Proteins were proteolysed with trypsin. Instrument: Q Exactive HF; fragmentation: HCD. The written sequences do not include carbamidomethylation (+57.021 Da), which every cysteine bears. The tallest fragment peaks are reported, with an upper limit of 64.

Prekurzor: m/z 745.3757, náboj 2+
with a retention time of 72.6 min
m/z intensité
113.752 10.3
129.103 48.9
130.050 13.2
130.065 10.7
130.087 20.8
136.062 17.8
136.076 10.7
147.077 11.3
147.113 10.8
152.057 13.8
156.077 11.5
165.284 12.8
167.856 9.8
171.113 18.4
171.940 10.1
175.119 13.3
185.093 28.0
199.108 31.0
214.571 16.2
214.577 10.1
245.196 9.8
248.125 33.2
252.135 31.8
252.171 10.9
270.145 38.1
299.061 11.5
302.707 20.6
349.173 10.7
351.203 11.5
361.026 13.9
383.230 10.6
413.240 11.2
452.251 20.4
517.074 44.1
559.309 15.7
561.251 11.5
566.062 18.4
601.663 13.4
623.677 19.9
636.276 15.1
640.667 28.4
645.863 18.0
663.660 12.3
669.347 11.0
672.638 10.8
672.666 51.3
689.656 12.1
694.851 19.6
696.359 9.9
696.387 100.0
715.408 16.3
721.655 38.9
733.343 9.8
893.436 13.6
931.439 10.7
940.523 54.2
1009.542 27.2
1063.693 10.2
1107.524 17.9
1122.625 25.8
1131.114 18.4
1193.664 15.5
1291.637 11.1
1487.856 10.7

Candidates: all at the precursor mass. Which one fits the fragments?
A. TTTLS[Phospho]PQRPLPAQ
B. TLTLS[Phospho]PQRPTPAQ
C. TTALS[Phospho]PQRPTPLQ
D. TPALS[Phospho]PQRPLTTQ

D.

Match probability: 0.99
Peak annotations: {"precursor-H3PO4^2": 696.387, "y8": 940.523, "b3": 270.145, "y2": 248.125, "b3-H2O": 252.135, "b2": 199.108, "y9-H3PO4": 1009.542, "y10-H3PO4": 1122.625, "b5-H3PO4": 452.251, "y12^2": 694.851, "a2": 171.113, "y12-H3PO4^2": 645.863, "y9": 1107.524, "y6": 715.408, "y5": 559.309, "y11-H3PO4": 1193.664, "y1-NH3": 130.050, "y1": 147.077, "internal PLTT": 413.240, "y11": 1291.637, "y3": 349.173, "b8": 931.439, "b4": 383.230}